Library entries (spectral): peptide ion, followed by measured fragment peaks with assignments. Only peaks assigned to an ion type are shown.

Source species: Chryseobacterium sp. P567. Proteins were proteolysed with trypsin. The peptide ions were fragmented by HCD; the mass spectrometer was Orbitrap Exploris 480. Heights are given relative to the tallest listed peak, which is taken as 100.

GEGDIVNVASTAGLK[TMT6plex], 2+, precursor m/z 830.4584
187.071/12 = b2
230.170/57 = intact tag
359.119/17 = b4
376.276/100 = y1
546.381/34 = y3
617.418/23 = y4
718.465/20 = y5
805.497/39 = y6
876.534/70 = y7
975.604/17 = y8
1089.646/32 = y9
1188.714/14 = y10
P(correct): 0.99

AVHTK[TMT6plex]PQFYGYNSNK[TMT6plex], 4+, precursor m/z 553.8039
110.071/53 = imm(H)
120.081/13 = imm(F)
136.076/100 = imm(Y)
143.118/7 = a2
226.119/21 = int(PQ)
230.170/65 = intact tag
290.162/6 = b3-H2O
308.172/15 = b3
373.187/9 = int(PQF)
374.736/17 = b5-H2O^2+
376.276/62 = y1
383.744/16 = b5^2+
409.221/6 = b4
473.293/8 = y2-NH3
490.319/37 = y2
496.300/13 = b7^2+
569.832/13 = b8^2+
577.351/25 = y3
642.358/6 = b9-H2O^2+
673.380/7 = y4-H2O
674.370/8 = y4-NH3
679.874/25 = b10^2+
691.388/11 = y4
766.476/16 = b5
P(correct): 0.99